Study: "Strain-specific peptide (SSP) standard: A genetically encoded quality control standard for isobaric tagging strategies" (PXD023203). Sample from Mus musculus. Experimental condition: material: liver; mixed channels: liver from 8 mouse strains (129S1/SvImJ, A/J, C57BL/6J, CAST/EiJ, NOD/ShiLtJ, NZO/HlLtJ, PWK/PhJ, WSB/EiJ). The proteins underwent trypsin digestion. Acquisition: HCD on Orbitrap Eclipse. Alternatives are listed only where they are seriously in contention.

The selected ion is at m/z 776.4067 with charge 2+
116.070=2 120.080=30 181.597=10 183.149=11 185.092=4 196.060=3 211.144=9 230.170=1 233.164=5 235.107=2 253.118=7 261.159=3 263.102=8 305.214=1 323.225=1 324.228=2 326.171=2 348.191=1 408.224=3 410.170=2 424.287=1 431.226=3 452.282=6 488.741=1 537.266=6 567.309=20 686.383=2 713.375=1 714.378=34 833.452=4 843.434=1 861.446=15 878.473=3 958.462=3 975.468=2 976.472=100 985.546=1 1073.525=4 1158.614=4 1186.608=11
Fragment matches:
253.118	y2 +FS
452.282	b1 +[TMTpro]-F
567.309	b2 +D
714.378	b3 +F
861.446	b4 +F
976.472	b5 +D
1073.525	b6 +P
1186.608	b7 +L
235.107	y2-H2O
348.191	y3-H2O
843.434	b4-H2O
958.462	b5-H2O
424.287	a1
686.383	a3
833.452	a4
1158.614	a7
183.149	int PL-CO
211.144	int PL
233.164	int LF-CO
261.159	int LF
263.102	int DF
324.228	int PLL
326.171	int DPL
410.170	int DFF
120.080	immonium F
305.214	whole tag
Best hit: [TMTpro]-FDFFDPLLFS - secure
PTMs: a TMTpro tag on the N-terminus
Formula: C72[13C]7H107N11[15N]2O19
Calculated mass: 1550.7982 Da
Cleavages seen: 8 of 9
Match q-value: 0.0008
Measured neutral mass: 1550.799 Da
Residues whose order the peaks leave open: F9-S10